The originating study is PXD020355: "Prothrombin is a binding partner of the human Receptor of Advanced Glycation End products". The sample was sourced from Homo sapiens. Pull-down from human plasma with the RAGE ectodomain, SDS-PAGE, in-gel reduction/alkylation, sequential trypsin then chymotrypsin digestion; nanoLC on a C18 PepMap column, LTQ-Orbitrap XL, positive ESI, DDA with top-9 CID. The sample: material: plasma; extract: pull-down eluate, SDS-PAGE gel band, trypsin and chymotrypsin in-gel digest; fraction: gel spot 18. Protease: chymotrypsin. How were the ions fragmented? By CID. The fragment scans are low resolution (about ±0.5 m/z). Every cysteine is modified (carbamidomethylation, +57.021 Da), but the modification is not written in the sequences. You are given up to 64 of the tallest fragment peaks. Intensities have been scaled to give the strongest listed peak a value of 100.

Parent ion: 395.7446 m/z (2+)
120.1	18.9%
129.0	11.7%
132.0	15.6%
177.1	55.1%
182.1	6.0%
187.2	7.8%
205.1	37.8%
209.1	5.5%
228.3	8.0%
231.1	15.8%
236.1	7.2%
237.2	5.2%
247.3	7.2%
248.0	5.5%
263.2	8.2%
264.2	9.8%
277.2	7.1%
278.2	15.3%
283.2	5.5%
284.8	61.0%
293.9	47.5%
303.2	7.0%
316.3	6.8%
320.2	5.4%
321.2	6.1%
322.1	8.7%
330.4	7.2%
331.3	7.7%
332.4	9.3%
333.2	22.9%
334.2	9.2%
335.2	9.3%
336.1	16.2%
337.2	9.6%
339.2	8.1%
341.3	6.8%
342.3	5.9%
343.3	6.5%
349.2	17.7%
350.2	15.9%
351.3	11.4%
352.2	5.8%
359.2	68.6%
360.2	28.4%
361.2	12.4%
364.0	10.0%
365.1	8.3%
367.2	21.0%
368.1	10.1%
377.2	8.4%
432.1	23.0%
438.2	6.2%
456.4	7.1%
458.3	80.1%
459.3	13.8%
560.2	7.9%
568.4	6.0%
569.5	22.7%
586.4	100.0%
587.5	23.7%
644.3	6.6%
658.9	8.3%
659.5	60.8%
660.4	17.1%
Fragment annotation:
immonium F	120.1
y1	132.0
a2	177.1
b2-H2O	187.2
b2	205.1
y2	231.1
y5^2	293.9
b3-NH3	316.3
b3	333.2
y3-H2O	341.3
y3	359.2
b4	432.1
y4	458.3
y4 M+1	459.3
b5	560.2
y5-H2O	568.4
y5	586.4
y5 M+1	587.5
b6	659.5
b6 M+1	660.4
Peptide matches:
#1 GFQVKVL, 0.99
Mass error: -0.3 ppm
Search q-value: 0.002
Neutral mass: 789.475 Da
Stretches of unproven order: G1-F2